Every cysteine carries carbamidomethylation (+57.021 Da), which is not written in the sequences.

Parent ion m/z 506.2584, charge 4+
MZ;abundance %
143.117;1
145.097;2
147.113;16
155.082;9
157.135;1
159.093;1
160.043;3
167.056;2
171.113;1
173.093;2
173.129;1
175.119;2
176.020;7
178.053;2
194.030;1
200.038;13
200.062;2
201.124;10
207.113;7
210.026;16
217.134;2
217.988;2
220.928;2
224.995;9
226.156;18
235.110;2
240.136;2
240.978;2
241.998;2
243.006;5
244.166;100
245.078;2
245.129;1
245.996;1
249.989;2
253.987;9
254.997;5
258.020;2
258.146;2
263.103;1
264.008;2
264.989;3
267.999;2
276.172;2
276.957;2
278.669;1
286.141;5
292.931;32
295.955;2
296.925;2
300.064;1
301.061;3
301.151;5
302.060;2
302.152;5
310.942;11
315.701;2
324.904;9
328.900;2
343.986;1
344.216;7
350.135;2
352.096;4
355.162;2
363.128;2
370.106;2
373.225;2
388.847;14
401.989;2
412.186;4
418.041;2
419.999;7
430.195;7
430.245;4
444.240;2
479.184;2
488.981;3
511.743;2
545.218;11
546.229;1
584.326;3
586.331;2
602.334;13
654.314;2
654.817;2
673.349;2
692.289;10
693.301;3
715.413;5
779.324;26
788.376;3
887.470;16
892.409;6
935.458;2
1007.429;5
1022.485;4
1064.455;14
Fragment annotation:
147.11	y1
244.17	y2
673.35	y6
788.38	y7
935.46	y8
1022.49	y9
511.74	y9++
654.31	y12++
155.08	b2
302.15	b3
430.25	b4
602.33	b6
715.41	b7
887.47	b9
444.24	b9++
226.16	y2-H2O
207.11	b4-NH3++
584.33	b6-H2O
286.14	internal LGD
301.15	internal KGD
350.14	internal SFD
373.23	internal PFK
430.20	internal DEKG
654.82	y12++ isotope
Best candidate: GPFKTALGDISFDEKGDPK (confident)
PTMs: none
Molecular formula: C91H140N22O30
Monoisotopic mass: 2021.0106 Da
Precursor error: -3.0 ppm
Cleavages seen: 12 of 18
Neutral mass: 2021.004 Da
Order not fixed by the main ion series: G1-P2, T5-A6, G8-D9, E14-D17

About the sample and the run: Proteins were digested with trypsin. Mass spectrometer: Q Exactive.